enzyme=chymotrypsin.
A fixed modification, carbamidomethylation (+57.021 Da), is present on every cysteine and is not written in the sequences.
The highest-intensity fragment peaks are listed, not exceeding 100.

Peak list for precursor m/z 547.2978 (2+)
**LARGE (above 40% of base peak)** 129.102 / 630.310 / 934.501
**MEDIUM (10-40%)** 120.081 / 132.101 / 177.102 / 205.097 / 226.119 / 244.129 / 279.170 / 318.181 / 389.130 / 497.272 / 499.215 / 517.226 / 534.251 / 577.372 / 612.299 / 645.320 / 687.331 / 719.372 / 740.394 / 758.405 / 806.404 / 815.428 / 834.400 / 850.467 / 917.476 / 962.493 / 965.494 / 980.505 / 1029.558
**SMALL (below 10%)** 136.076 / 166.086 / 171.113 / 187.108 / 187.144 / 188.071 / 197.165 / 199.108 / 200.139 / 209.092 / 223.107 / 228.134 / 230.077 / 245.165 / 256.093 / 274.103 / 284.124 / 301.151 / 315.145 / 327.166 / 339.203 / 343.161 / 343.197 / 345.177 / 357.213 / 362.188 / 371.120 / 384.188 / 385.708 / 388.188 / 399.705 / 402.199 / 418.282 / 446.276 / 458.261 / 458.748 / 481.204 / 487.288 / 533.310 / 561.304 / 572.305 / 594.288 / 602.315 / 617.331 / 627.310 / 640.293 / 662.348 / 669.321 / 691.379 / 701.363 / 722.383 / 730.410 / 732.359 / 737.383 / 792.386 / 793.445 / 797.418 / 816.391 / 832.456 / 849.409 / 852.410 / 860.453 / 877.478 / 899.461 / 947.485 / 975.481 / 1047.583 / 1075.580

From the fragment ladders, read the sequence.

Precursor m/z 547.2978, charge 2+, neutral mass 1092.581 Da.

y ladder from the C-terminus, baseline water + proton = 19.018:
y1 132.101: +113.083 = L/I
y2 279.170: +147.069 = F
y? 577.372: +298.202 = unidentified residues
y? 793.445: +216.073 = a gap that could be D + T, or E + S
y? 850.467: +57.022 = G
y? 965.494: +115.027 = D
The whole peptide (MH+) lies 128.09 above the last y ion, matching K

From a start of one proton (1.007), the b ions read from the N-terminal end:
b2 244.129: +243.122 = a gap that could be D + K, or R + S
b3 301.151: +57.022 = G
b4 402.199: +101.048 = T
b5 517.226: +115.027 = D
b6 645.320: +128.094 = K
b7 758.405: +113.085 = L/I
b8 815.428: +57.023 = G
b9 962.493: +147.065 = F
What is left from the last b ion to MH+ less water: 113.08 = L/I

Matched to KDGTDKLGFL, 1092.582 Da calc. The ladders do not distinguish L from I.

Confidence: 0.99
Peak annotations: Imm-F (120.081) | y1 (132.101) | b2-H2O (226.119) | b2 (244.129) | DGT-H2O internal (256.093) | DGT internal (274.103) | y2 (279.170) | b3-NH3 (284.124) | b3 (301.151) | y3-H2O (318.181) | TDK-H2O internal (327.166) | TDK internal (345.177) | DKL internal (357.213) | b4-H2O (384.188) | DGTD internal (389.130) | b8-NH3^2 (399.705) | b4 (402.199) | KLGF internal (446.276) | TDKL internal (458.261) | b5-H2O (499.215) | b5 (517.226) | y5 (577.372) | b6-H2O (627.310) | b6 (645.320) | a7 (730.410) | b7-H2O (740.394) | b7 (758.405) | y7 (793.445) | b8-H2O (797.418) | b8 (815.428) | y8-H2O (832.456) | y8 (850.467) | a9 (934.501) | y9-H2O (947.485) | b9 (962.493) | y9 (965.494)